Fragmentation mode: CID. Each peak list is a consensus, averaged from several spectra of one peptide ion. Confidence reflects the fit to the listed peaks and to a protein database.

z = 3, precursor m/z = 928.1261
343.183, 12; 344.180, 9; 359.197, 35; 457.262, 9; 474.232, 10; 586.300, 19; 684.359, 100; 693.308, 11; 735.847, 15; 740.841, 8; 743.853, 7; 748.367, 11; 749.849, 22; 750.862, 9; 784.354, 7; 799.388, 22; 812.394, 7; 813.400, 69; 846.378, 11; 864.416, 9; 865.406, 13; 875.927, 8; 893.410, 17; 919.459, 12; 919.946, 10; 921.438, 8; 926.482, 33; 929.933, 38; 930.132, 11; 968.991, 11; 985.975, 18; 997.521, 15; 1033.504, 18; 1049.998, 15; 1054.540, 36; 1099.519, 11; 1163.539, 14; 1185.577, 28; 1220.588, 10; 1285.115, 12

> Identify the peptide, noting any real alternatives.
1. ITELEMEVSEHSLVMGAIEPLDPSR (prob. 0.99)

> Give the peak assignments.
344.18: b3+; 359.20: y3+; 457.26: b4+; 474.23: y4+; 586.30: b5+; 684.36: y6+; 693.31: b12++; 740.84: b13-H2O++; 749.85: b13++; 799.39: b14++; 813.40: y7+; 846.38: b7+; 875.93: y16++; 893.41: b16++; 919.46: y17++; 919.95: y17++ isotope; 926.48: y8+; 968.99: y18++; 997.52: y9+; 1033.50: y19++; 1050.00: b19++; 1054.54: y10+; 1163.54: y21++; 1185.58: y11+

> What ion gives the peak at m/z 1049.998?
For m/z 1049.998, the assignment is b19++: the first 19 residues (ITELEMEVSEHSLVMGAIE), charge 2+.

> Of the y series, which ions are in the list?
y3, y4, y6, y7, y8, y9, y10, y11, y16, y17, y18, y19 and y21.